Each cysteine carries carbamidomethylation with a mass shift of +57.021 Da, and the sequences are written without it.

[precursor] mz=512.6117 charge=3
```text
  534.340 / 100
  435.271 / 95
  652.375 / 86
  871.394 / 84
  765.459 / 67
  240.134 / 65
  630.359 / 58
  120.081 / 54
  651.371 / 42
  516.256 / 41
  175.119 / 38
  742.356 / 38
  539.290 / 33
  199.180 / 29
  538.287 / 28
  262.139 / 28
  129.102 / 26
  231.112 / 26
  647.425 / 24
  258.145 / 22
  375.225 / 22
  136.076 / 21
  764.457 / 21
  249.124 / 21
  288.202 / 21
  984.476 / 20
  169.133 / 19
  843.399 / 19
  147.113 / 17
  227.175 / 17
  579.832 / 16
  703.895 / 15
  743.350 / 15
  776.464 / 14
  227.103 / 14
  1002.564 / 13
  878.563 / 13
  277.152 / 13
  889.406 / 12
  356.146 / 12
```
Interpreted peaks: 175.119 (y1 +R), 288.202 (y2 +L), 435.271 (y3 +F), 534.340 (y4 +V), 647.425 (y5 +I), 776.464 (y6 +E), 1002.564 (y8 +PE), 579.832 (y9 2+ +R), 630.359 (y10 2+ +T), 703.895 (y11 2+ +F), 889.406 (b7), 516.256 (b4-H2O), 742.356 (b6-H2O), 871.394 (b7-H2O), 984.476 (b8-H2O), 249.124 (a2), 227.103 (internal-PE), 356.146 (internal-PEE), 120.081 (imm(F))
Possible sequences: {"EFTRPEEIVFLR": "very high, 99%"}
Calculated monoisotopic mass: 1534.8144 Da
Error: -0.7 ppm
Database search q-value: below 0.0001
Neutral mass: 1534.813 Da
Residues whose order the peaks leave open: P5-E6
Likely co-fragmented peptide: GSLIIYLDK (2+), giving 147.113 (y1), 258.145 (b3), 262.139 (y2), 375.225 (y3), 538.287 (y4), 651.371 (y5), 764.457 (y6)

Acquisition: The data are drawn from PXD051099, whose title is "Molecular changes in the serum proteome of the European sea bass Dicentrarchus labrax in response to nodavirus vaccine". Sample: Dicentrarchus labrax. Sample details: material: blood serum. The peptides result from digestion with trypsin. Instrument: Orbitrap Exploris 480.